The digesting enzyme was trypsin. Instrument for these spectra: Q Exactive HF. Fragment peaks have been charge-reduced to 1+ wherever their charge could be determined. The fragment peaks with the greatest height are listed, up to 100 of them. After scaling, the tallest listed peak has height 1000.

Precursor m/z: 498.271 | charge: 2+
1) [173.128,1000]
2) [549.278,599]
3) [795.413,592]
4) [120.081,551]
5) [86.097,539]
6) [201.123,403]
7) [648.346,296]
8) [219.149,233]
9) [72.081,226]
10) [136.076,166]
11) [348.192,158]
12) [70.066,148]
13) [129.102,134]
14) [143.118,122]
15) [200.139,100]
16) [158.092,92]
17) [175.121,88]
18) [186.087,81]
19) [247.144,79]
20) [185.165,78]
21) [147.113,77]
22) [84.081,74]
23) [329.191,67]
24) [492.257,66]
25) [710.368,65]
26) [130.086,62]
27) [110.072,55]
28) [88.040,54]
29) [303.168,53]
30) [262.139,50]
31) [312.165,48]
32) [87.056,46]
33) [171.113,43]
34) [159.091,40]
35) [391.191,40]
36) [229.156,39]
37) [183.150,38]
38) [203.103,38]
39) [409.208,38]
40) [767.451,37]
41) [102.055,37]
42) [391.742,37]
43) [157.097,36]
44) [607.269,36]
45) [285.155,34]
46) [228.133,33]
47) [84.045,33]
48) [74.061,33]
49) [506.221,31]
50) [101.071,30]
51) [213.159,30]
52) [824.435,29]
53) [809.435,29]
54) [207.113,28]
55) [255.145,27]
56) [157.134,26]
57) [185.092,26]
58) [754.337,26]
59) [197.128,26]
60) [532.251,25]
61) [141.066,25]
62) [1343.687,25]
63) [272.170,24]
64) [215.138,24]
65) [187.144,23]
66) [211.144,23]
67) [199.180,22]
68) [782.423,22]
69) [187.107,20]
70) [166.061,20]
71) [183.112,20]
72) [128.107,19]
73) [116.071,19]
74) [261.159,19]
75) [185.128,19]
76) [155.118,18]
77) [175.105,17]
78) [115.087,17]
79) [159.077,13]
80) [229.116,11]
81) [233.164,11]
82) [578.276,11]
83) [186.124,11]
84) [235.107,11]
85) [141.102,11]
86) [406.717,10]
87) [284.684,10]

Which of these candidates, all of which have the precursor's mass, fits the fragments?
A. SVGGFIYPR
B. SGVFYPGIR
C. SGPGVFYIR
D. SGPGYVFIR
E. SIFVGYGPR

Choice E (SIFVGYGPR). b and y ions matched to peaks: 5 for A, 3 for B, 1 for C, 1 for D and 9 for E.

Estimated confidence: 99%
Annotated peaks: 70.066: imm(P), 72.081: imm(V), 86.097: imm(L/I), 120.081: imm(F), 129.102: int VG-CO, 136.076: imm(Y), 157.097: int VG, 158.092: y1-NH3, 173.128: a2, 175.121: y1, 183.112: b2-H2O, 201.123: b2, 219.149: int FV-CO, 233.164: int IF-CO, 247.144: int FV, 255.145: y2-NH3, 261.159: int IF, 272.170: y2, 312.165: y3-NH3, 329.191: y3, 348.192: b3, 492.257: y4, 532.251: y5-NH3, 549.278: y5, 648.346: y6, 795.413: y7